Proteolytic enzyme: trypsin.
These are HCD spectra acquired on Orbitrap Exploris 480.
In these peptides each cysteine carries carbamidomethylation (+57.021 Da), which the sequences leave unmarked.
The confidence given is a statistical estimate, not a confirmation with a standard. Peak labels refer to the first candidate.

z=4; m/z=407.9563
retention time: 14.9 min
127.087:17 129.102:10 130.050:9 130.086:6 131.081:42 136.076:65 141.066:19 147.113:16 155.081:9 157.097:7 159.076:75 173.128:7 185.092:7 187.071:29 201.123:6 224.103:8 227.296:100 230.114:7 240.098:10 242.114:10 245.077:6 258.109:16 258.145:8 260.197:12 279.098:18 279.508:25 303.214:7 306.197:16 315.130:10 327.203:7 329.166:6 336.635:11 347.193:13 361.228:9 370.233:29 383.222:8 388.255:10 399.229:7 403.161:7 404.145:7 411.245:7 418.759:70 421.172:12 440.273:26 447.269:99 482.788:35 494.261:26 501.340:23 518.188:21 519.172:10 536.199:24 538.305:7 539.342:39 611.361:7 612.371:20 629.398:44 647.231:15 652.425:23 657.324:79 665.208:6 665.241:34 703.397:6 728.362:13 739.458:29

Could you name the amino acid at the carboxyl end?
Lysine, i.e. K.

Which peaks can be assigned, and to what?
y1 +K (147.113), y2 +R (303.214), y3 +H (440.273), y4 +V (539.342), y5 +I (652.425), y6 +S (739.458), y6²⁺ (370.233), y7²⁺ +P (418.759), y7³⁺ (279.508), y8²⁺ +G (447.269), y9²⁺ +A (482.788), b2 +QE (258.109), b3 +Y (421.172), b4 +D (536.199), b5 +E (665.241), y1-H2O (129.102), y1-NH3 (130.086), y6-H2O²⁺ (361.228), y10-H2O²⁺ (538.305), b2-H2O (240.098), b3-H2O (403.161), b3-NH3 (404.145), b4-H2O (518.188), b4-NH3 (519.172), b5-H2O (647.231), a2 (230.114), GP-CO internal (127.087), GP internal (155.081), PS-CO internal (157.097), SI-CO internal (173.128), PS internal (185.092), SI internal (201.123), GPS-H2O internal (224.103), GPS internal (242.114), DE internal (245.077), YD internal (279.098), imm. Y (136.076)

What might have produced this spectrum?
QEYDEAGPSIVHRK
Estimated confidence: confident
Another precursor seems to contribute: SAYFAEK, 2+, precursor 408.20. Ions: b2 (159.076), y3 (347.193), y4 (494.261), y5 (657.324), y6 (728.362)